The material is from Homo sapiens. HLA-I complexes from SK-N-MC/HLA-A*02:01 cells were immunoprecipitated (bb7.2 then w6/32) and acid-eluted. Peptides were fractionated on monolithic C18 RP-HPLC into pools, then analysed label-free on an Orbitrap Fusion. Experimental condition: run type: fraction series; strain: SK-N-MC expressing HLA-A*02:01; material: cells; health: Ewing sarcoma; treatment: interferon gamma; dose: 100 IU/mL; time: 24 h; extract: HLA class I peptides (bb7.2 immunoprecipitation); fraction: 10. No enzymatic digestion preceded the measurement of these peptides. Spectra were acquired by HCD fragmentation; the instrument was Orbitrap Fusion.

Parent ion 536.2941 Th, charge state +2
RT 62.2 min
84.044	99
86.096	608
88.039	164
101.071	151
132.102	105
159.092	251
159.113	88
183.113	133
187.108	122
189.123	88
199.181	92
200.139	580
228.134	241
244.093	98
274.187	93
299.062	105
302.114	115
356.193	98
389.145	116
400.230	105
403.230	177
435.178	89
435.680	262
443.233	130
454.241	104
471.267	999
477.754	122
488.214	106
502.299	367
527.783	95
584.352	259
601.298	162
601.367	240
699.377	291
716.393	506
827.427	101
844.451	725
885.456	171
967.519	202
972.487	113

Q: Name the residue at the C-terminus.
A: V, that is, valine.

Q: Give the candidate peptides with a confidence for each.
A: NLQDVVERV
Confidence: firm, 99%
Alternative assignments: none found

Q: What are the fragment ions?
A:
m/z 84.044: Imm-E-H2O
m/z 86.096: Imm-L/I
m/z 88.039: Imm-D
m/z 101.071: Imm-Q
m/z 200.139: a2
m/z 228.134: b2
m/z 244.093: int(QD)
m/z 274.187: y2
m/z 356.193: b3
m/z 403.230: y3
m/z 477.754: b8²⁺
m/z 502.299: y4
m/z 527.783: p-NH3²⁺
m/z 601.367: y5
m/z 716.393: y6
m/z 827.427: y7-NH3
m/z 844.451: y7